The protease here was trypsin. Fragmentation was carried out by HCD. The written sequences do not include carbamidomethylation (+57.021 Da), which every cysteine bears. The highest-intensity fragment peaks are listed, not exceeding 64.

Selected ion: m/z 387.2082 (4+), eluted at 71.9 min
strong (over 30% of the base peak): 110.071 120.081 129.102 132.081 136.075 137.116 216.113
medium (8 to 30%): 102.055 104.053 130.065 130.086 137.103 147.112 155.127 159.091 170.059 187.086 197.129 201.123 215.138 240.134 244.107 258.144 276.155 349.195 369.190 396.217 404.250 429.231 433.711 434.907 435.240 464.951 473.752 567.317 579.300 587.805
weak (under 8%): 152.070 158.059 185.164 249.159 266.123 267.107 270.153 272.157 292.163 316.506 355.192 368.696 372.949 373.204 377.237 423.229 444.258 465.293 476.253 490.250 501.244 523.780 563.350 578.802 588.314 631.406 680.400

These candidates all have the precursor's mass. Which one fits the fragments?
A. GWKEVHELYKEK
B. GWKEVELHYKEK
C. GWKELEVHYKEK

Candidate A. A count of matched b and y ions gives 14 for A, 11 for B and 10 for C.

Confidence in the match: 0.99
Assignments:
y1 147.11
y2 276.16
y3 404.25
y4 567.32
y5 680.40
y7^2 473.75
y8^3 349.20
y9^2 587.81
y10^3 434.91
y11^4 372.95
b2 244.11
b4 501.24
b6^2 369.19
b7^2 433.71
b8^2 490.25
y1-H2O 129.10
y1-NH3 130.09
y2-H2O 258.14
y6-H2O^2 396.22
y9-H2O^2 578.80
y9-NH3^2 579.30
a2 216.11
int(HE) 267.11
int(YK) 292.16
imm. E 102.06
imm. H 110.07
imm. Y 136.08
imm. W 159.09
y11^4 13C 373.20
y10^3 13C 435.24